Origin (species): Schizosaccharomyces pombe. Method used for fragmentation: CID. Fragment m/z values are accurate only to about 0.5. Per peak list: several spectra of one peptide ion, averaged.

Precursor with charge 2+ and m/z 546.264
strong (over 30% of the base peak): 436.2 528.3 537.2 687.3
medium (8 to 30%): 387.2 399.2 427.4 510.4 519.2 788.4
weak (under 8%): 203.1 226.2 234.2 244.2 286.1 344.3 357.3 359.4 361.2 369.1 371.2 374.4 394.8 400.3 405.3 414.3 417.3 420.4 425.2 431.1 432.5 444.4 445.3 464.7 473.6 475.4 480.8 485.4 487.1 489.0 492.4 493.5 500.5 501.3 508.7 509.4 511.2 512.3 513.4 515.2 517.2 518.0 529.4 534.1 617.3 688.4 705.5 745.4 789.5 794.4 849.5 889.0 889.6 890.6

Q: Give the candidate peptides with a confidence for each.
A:
- DSTTPNELSK (99%)

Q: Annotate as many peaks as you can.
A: precursor-H2O^2 at 537.2 | y6 at 687.3 | y8-H2O^2 at 436.2 | y7 at 788.4 | b4-H2O at 387.2 | y8 at 889.6 | y7 isotope at 789.5 | b3-H2O at 286.1 | y6 isotope at 688.4 | b4 at 405.3 | y2 at 234.2 | y8 isotope at 890.6

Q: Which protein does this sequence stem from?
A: Protein transport protein sec31 (sec31, O13637), residues 496 to 505.

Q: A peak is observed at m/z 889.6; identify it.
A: That peak, m/z 889.6, is y8: the last 8 residues (TTPNELSK), charge 1+.

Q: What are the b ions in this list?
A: b4.